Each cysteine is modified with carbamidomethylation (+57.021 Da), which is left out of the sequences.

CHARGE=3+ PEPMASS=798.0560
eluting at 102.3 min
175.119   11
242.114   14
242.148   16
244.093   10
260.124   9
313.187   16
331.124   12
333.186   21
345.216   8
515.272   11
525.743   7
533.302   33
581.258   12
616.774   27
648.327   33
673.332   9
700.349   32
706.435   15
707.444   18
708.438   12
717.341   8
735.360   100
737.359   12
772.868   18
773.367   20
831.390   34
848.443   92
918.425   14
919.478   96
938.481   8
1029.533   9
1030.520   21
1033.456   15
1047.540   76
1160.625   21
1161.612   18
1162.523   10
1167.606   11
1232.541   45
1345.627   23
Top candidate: KVEEDVMSDQALQALSDSLGTR, 99%
Modified residues: none
Theoretical neutral mass: 2391.1588 Da
Matched intensity: 85%
Bonds covered: 14 of 21
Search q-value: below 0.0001
Peaks accounted for:
y1: 175.119
int LQ: 242.148
int DQ: 244.093
int QAL: 313.187
int SDQ: 331.124
y3: 333.186
y10-H2O 2+: 515.272
y5: 533.302
b10 2+: 581.258
b11 2+: 616.774
y6: 648.327
b6: 700.349
y7-H2O: 717.341
y7: 735.360
b14 2+: 772.868
b14 2+ iso1: 773.367
b7: 831.390
y8: 848.443
b8: 918.425
y9: 919.478
y10-H2O: 1029.533
y10-NH3: 1030.520
b9: 1033.456
y10: 1047.540
y11: 1160.625
b11: 1232.541
b12: 1345.627

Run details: Organism: Cricetulus griseus. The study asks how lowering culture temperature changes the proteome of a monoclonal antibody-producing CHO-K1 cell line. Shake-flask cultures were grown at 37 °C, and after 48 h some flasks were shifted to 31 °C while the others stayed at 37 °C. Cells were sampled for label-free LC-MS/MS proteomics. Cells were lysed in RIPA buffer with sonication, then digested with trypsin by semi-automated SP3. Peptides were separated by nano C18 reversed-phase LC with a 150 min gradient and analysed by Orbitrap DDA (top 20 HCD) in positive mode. Experimental condition: strain: CHO-K1 (monoclonal antibody producing); material: cells; medium: SFM-II; treatment: temperature shift to 31 °C. Peptides were generated by digestion with trypsin. Instrument = Orbitrap Eclipse; fragmentation = HCD.